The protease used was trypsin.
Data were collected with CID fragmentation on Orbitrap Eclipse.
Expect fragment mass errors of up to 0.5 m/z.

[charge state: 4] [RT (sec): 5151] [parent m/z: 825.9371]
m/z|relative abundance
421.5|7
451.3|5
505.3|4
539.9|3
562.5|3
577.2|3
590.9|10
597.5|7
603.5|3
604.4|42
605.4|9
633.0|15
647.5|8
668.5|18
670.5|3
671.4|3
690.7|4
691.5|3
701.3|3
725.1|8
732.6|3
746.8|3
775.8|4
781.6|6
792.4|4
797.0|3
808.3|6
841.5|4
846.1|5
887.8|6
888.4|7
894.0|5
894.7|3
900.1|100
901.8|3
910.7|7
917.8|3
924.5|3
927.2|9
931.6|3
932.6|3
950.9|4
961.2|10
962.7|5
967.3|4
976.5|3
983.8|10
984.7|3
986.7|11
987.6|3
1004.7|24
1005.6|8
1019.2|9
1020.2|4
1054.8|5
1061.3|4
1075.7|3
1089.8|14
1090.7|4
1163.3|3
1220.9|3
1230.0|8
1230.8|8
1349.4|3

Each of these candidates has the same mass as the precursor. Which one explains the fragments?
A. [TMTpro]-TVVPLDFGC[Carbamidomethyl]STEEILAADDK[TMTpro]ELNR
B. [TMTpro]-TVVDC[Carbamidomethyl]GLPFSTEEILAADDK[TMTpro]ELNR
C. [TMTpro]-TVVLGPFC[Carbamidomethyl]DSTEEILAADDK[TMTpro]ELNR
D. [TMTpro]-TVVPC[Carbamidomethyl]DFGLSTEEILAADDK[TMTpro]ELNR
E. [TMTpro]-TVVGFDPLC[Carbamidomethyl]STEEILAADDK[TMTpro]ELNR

D: [TMTpro]-TVVPC[Carbamidomethyl]DFGLSTEEILAADDK[TMTpro]ELNR.

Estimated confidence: 99%
Assignments: {"505.3": "b2", "590.9": "b8++", "604.4": "b3", "605.4": "b3 isotope", "633.0": "y8++", "668.5": "y9++", "701.3": "b4", "725.1": "y10++", "846.1": "y12++", "900.1": "y21+++", "910.7": "y13++", "927.2": "b14++", "961.2": "y14++", "976.5": "b6", "983.8": "b15++", "1004.7": "y15++", "1019.2": "b16++", "1061.3": "y16++", "1089.8": "y17++", "1163.3": "y18++", "1220.9": "y19++", "1349.4": "y21++"}